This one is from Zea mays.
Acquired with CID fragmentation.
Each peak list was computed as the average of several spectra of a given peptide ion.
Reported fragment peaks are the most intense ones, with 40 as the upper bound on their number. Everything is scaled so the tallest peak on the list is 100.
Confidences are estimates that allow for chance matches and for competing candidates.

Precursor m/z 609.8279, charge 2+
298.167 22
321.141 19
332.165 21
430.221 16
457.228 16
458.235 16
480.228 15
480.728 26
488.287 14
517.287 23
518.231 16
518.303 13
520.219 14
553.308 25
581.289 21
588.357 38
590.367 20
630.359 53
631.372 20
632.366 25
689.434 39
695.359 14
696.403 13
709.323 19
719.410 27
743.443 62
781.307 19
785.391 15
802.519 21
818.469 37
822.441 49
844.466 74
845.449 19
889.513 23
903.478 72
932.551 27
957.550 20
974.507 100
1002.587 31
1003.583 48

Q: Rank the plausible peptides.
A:
* LMAC(+57.02)LLWVGR, probability 99%

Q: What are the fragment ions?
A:
458.235 → AC(+57.02)LL internal
517.287 → y4
630.359 → y5
631.372 → y5 iso1
743.443 → y6
903.478 → y7
974.507 → y8

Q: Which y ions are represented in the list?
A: y4, y5, y6, y7 and y8.

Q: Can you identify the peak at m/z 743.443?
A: m/z 743.443 is y6: the last 6 residues (LLWVGR), charge 1+.

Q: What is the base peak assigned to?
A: The ion at m/z 974.507 is y8, corresponding to the last 8 residues (ACLLWVGR), charge 1+.